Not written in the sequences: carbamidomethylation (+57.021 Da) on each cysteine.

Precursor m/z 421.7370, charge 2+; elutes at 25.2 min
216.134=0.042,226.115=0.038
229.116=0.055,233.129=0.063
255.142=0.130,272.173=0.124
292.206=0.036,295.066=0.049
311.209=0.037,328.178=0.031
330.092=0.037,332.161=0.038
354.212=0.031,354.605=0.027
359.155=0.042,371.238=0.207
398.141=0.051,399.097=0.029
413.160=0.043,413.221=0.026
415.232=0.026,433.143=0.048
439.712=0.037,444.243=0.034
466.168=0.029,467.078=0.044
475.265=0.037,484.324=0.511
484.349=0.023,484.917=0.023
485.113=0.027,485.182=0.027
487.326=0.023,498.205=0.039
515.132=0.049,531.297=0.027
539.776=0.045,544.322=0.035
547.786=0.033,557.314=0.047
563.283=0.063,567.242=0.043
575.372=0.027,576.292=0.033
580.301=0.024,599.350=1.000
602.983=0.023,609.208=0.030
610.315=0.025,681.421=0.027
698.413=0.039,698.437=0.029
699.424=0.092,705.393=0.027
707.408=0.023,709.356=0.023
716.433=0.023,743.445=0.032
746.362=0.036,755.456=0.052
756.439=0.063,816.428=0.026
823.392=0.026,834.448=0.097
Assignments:
272.173 y(2) +PR
371.238 y(3) +V
484.324 y(4) +I
599.350 y(5) +D
698.413 y(6) +V
359.155 b(4)
255.142 y(2)-17
354.212 y(3)-17
226.115 b(3)-18
216.134 a(3)
413.221 parent-17^2
229.116 int(DI)
Match: SGVDIVPR
Conf.: confident, 99%
Elemental formula: C36H63N11O12
Precursor mass error: -7.5 ppm
Explained intensity: 54%
From protein: Xaa-pro dipeptidyl-peptidase (CCNA_02237, A0A0H3CBJ5)
Protein positions: 228-235
Taxon: Caulobacter vibrioides

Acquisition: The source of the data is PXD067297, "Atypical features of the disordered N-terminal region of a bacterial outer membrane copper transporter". Sample species: Caulobacter vibrioides NA1000. Sample conditions: strain: NA1000; medium: PYE. The proteins underwent trypsin digestion. MS instrument: timsTOF Pro.